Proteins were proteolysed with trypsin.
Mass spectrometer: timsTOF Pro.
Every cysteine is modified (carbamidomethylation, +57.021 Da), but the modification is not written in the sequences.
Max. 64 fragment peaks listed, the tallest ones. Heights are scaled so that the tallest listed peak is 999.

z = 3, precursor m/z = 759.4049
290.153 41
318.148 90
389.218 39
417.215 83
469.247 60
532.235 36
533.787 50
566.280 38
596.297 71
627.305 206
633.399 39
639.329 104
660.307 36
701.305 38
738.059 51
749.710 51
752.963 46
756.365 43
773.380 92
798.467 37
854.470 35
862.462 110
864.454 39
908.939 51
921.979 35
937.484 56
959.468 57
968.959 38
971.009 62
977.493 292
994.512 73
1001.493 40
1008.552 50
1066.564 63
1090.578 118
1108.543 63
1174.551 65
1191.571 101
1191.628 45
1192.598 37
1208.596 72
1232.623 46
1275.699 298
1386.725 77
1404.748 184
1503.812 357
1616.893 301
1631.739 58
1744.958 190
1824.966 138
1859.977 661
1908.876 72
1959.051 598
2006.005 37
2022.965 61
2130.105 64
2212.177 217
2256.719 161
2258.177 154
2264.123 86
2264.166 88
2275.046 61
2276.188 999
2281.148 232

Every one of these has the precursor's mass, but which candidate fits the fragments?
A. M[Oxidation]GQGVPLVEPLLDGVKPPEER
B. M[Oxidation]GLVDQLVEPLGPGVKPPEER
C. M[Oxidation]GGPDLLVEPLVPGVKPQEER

Select B (M[Oxidation]GLVDQLVEPLGPGVKPPEER). The number of matched b and y ions is 2 for A, 16 for B and 0 for C.

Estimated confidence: 99%
Fragment annotation: precursor+ 2276.188; y17+ 1859.977; y18+ 1959.051; y14+ 1503.812; y15+ 1616.893; y12+ 1275.699; y5+ 627.305; y16+ 1744.958; y13+ 1404.748; b7+ 773.380; b3+ 318.148; b4+ 417.215; y13-H2O+ 1386.725; b6-CH4SO+ 596.297; y9+ 1008.552; b7-NH3+ 756.365; a3+ 290.153; b9+ 1001.493; a4+ 389.218; b5+ 532.235; b6+ 660.307; y7+ 854.470; y17-NH3++ 921.979